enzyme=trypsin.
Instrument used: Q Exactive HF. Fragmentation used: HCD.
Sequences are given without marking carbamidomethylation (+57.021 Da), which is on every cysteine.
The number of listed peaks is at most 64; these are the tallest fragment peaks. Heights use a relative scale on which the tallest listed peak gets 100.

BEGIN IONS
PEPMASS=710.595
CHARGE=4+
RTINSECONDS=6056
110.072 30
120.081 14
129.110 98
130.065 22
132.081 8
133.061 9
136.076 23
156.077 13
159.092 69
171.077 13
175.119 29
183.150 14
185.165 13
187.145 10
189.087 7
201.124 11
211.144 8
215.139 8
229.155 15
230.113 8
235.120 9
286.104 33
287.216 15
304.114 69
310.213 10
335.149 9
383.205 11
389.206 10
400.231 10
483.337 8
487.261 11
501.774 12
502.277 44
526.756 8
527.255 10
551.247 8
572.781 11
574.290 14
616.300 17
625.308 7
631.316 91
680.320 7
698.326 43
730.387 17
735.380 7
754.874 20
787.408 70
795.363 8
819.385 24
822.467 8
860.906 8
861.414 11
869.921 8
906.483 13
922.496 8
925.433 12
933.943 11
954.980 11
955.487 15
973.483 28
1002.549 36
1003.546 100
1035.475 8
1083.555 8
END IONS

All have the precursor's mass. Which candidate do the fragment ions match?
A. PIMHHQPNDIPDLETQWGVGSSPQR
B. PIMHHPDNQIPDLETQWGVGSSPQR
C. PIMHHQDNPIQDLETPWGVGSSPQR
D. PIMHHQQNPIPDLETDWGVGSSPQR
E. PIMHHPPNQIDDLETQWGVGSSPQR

The answer is E.

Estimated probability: 0.99
Fragment matches: H immonium = 110.072; W immonium = 159.092; y1 = 175.119; a2 = 183.150; b2 = 211.144; int. TQ = 230.113; int. HP = 235.120; y3-NH3 = 383.205; b10+++ = 389.206; y3 = 400.231; y4 = 487.261; b9++ = 526.756; y5 = 574.290; b5 = 616.300; y6 = 631.316; b12++ = 698.326; y7 = 730.387; b13++ = 754.874; y8 = 787.408; b14++ = 819.385; b15-H2O++ = 860.906; b15-NH3++ = 861.414; b15++ = 869.921; b16-NH3++ = 925.433; b16++ = 933.943; y9-H2O = 955.487; y9 = 973.483; b9-NH3 = 1035.475